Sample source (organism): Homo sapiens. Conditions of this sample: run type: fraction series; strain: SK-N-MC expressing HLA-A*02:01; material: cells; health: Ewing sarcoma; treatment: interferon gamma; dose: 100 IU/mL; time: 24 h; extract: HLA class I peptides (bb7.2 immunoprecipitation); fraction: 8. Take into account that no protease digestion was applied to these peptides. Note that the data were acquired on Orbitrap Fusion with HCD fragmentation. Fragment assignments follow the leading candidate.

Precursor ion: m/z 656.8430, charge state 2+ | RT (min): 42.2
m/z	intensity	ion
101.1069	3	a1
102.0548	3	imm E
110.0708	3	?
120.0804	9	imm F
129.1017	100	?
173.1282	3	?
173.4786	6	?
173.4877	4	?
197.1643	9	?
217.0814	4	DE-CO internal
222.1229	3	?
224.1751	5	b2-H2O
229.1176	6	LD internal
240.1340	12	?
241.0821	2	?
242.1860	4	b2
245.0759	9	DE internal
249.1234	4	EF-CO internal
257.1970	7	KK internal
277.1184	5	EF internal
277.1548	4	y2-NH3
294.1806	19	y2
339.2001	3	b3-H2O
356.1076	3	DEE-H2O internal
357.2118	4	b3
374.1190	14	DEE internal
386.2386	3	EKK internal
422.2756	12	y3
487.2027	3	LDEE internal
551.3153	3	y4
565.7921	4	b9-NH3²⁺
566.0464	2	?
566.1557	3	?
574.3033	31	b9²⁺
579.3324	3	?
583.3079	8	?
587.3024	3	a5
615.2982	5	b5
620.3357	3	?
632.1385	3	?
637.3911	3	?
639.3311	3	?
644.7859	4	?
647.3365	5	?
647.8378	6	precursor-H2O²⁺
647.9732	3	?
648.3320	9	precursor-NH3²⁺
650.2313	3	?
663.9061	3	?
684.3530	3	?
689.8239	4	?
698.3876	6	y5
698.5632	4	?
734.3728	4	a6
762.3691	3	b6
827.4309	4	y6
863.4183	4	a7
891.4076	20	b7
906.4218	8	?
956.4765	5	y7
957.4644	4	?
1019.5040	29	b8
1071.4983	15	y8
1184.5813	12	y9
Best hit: KLDEEFEKKF
ID confidence: 99%
Modifications: none | Mass error: +0.3 ppm | Matched intensity: 57% | Backbone bonds with an ion: 9 of 9 | Stretches of unproven order: none